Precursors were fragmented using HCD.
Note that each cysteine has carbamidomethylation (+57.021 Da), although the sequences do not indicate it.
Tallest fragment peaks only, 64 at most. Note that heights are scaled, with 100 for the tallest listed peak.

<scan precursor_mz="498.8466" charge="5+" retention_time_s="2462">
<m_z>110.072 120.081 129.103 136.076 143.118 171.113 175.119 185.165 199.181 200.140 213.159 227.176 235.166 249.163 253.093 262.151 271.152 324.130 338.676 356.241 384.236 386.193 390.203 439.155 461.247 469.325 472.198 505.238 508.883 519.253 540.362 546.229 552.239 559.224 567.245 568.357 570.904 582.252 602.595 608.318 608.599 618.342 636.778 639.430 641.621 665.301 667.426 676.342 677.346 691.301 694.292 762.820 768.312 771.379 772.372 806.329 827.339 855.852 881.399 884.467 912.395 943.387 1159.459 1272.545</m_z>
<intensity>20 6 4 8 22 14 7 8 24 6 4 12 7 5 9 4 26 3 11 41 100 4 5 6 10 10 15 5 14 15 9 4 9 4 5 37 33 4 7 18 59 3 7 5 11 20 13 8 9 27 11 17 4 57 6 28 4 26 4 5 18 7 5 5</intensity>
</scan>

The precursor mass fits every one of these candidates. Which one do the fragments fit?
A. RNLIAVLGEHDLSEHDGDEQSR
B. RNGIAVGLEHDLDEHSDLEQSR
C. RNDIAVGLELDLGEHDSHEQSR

RNLIAVLGEHDLSEHDGDEQSR, option A.

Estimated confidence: confident
Interpreted peaks: 175.119 (y1+), 262.151 (y2+), 519.253 (y4+), 691.301 (y6+), 806.329 (y7+), 943.387 (y8+), 472.198 (y8++), 1159.459 (y10+), 1272.545 (y11+), 636.778 (y11++), 694.292 (y12++), 762.820 (y13++), 508.883 (y13+++), 827.339 (y14++), 855.852 (y15++), 570.904 (y15+++), 912.395 (y16++), 608.599 (y16+++), 641.621 (y17+++), 665.301 (y18+++), 271.152 (b2+), 384.236 (b3+), 249.163 (b4++), 568.357 (b5+), 667.426 (b6+), 356.241 (a3+), 540.362 (a5+), 639.430 (a6+), 143.118 (int AV-CO), 171.113 (int AV), 185.165 (int VL-CO), 199.181 (int LI-CO), 213.159 (int VL), 227.176 (int LI), 253.093 (int HD), 324.130 (int GEH), 439.155 (int GEHD), 110.072 (imm H)